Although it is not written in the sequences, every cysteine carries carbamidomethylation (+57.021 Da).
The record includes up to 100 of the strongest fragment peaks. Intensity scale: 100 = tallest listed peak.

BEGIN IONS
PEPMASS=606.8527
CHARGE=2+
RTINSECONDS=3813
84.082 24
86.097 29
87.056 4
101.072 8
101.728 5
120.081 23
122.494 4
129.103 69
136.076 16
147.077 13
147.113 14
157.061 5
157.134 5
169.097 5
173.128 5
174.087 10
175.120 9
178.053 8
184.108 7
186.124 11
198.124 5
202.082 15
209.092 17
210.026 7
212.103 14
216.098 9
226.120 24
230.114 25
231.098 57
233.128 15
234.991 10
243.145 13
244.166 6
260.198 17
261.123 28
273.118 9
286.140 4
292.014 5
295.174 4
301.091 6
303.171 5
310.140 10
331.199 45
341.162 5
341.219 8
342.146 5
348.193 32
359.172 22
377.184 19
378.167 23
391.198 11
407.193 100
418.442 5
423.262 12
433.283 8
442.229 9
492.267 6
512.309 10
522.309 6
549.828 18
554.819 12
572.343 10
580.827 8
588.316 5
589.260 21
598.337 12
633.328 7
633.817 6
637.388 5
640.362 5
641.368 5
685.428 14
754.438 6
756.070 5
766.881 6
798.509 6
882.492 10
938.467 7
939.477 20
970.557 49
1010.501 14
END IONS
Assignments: 129.103 [y1-H2O]; 970.557 [y9]; 331.199 [y3]; 86.097 [imm L/I]; 84.082 [imm K-NH3]; 226.120 [b2-NH3]; 549.828 [y10^2]; 685.428 [y6]; 147.113 [y1]; 243.145 [b2]; 598.337 [p-NH3^2]; 572.343 [y5]; 882.492 [b8]; 442.229 [y4-NH3]; 101.072 [imm Q]; 798.509 [y7]; 754.438 [b7]; 641.368 [b6]; 286.140 [internal-GDI]; 87.056 [a1]
Proposed peptide: NKGDILIQPSK
Chance of being right: 99%
PTMs: none; Molecular formula: C53H93N15O17; Precursor error: +2.9 ppm; Backbone bonds with an ion: 8 of 10; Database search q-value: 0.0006; Precursor neutral mass: 1211.691 Da

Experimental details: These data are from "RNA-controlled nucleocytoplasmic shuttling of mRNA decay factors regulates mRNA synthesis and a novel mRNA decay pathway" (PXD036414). organism=Saccharomyces cerevisiae. The study asks how nucleocytoplasmic shuttling of the yeast mRNA decay factor Xrn1, imported by the karyopherin Kap120 through two nuclear localization sequences, controls mRNA synthesis and decay. Proteomics runs profile the interactome of FLAG-tagged Xrn1 purified from yeast. Sample conditions: treatment: anti-FLAG pull-down (bait Xrn1-FLAG); extract: SDS-PAGE in-gel tryptic digest. Peptides were produced with trypsin as the protease. MS/MS on Q Exactive, fragmentation by HCD.